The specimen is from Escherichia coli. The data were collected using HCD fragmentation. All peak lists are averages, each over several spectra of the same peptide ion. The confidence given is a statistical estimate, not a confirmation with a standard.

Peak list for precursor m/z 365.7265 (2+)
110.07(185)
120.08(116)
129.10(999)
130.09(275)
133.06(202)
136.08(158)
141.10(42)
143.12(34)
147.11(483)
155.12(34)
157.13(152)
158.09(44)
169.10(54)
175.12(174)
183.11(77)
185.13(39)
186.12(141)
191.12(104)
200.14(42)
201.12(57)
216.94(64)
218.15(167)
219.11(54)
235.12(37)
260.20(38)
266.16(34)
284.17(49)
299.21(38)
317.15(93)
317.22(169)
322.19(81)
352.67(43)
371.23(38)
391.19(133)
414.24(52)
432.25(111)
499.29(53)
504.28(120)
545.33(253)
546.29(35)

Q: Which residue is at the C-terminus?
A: Lysine [K].

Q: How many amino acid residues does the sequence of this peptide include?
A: The peptide is 7 residues long.

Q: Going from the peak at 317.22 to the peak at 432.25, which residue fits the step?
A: The gap comes to 115.03. The residue that fits is aspartate (D), residue mass 115.03.

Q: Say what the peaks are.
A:
147.11: y1
260.20: y2
317.22: y3
432.25: y4
545.33: y5
186.12: b2
299.21: b3
414.24: b4
129.10: y1-H2O
130.09: y1-NH3
169.10: b2-NH3

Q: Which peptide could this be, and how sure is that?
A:
1) GKIDGLK 99%

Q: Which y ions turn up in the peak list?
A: y1, y2, y3, y4 and y5.

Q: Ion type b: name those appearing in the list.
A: b2, b3 and b4.

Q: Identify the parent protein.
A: Fatty acid oxidation complex subunit alpha (fadB, P21177), residues 367 to 373.

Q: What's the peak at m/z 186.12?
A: That's b2 at m/z 186.12, in other words the first 2 residues (GK), charge 1+.